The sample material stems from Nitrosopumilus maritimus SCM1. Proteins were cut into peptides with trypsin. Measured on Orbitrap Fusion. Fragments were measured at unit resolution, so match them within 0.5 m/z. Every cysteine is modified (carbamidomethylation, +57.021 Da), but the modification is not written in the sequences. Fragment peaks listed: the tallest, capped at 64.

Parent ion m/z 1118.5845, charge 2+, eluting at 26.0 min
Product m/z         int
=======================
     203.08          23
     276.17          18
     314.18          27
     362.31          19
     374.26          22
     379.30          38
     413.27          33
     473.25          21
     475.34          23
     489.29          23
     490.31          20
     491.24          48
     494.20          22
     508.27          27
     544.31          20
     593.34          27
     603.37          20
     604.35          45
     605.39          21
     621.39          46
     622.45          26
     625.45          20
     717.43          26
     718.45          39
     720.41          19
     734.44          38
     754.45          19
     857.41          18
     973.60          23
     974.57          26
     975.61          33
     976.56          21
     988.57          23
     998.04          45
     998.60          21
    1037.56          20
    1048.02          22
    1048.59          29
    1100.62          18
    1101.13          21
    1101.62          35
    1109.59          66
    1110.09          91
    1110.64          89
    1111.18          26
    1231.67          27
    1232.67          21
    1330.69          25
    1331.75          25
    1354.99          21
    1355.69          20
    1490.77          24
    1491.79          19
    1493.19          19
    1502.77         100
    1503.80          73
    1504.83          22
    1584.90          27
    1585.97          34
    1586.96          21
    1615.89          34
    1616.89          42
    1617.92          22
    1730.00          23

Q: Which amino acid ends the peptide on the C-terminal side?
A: K = lysine.

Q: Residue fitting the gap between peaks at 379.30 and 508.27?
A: Gap of 128.97 observed, consistent with residue mass 129.04 for glutamate (E).

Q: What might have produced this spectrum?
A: QLHEIIGTLQQEQGTADNIK
Confidence: very high, 99%

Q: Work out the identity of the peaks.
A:
y3	374.26
y4	489.29
y7	718.45
y9	975.61
y11	1231.67
y14	1502.77
y15	1615.89
y18 2+	998.04
b3	379.30
b4	508.27
b5	621.39
b6	734.44
b3-NH3	362.31
b4-NH3	491.24
b5-H2O	603.37
b5-NH3	604.35
b6-NH3	717.43
b9-NH3	988.57
b16-H2O	1730.00
a5	593.34
precursor-H2O 2+	1109.59
b5-NH3 M+1	605.39
y9 M+1	976.56
y11 M+1	1232.67
y14 M+1	1503.80
y15 M+1	1616.89

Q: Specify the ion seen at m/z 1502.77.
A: The ion y14 gives the peak at m/z 1502.77; it corresponds to the last 14 residues (GTLQQEQGTADNIK), charge 1+.